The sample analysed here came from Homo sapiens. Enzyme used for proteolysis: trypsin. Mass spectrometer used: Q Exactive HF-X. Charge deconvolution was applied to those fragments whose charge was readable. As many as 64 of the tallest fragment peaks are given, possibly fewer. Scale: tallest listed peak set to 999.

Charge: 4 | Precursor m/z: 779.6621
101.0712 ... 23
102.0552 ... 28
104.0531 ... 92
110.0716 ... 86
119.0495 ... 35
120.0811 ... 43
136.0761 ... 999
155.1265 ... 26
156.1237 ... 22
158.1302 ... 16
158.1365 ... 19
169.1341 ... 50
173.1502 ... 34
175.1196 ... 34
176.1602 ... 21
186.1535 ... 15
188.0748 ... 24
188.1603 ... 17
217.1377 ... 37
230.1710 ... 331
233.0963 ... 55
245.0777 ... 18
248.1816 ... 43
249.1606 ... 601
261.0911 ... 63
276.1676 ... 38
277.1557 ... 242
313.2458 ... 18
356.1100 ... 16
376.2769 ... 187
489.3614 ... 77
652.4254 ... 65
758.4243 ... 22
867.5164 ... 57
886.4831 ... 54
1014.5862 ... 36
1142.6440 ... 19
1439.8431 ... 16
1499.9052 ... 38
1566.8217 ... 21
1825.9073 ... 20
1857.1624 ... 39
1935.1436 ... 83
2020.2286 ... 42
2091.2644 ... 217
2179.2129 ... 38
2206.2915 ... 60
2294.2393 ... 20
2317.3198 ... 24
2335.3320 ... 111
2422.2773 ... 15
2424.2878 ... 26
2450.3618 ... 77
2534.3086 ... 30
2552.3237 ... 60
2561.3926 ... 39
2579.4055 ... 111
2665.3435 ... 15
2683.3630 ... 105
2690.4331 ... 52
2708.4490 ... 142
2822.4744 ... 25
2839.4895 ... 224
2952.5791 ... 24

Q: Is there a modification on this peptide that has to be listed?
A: Yes. Modification(s): a TMT 6/10/11-plex tag on K11, a TMT 6/10/11-plex tag on K12 and a TMT 6/10/11-plex tag on K19.

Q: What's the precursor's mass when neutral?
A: 3114.619 Da, calculated as (m/z − 1.00728) × 4.

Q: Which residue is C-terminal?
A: Lysine (K).

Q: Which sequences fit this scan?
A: YLMEEDEDAYK(+229.16)K(+229.16)QFSQYIK(+229.16)
Confidence in the match: confident, 99%

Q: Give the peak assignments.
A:
376.28	y1+
489.36	y2+
652.43	y3+
867.52	y5+
1014.59	y6+
1142.64	y7+
1499.91	y8+
1857.16	y9+
2020.23	y10+
2091.26	y11+
2206.29	y12+
2335.33	y13+
2450.36	y14+
2579.41	y15+
2708.45	y16+
2839.49	y17+
2952.58	y18+
277.16	b2+
2317.32	y13-H2O+
2561.39	y15-H2O+
2690.43	y16-H2O+
2822.47	y17-NH3+
249.16	a2+
233.10	internal ME-CO
245.08	internal ED
261.09	internal ME
101.07	Q immonium
102.06	E immonium
104.05	M immonium
120.08	F immonium
136.08	Y immonium
230.17	intact tag

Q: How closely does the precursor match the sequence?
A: Calculated m/z 779.6621 implies an error of 0.0 ppm.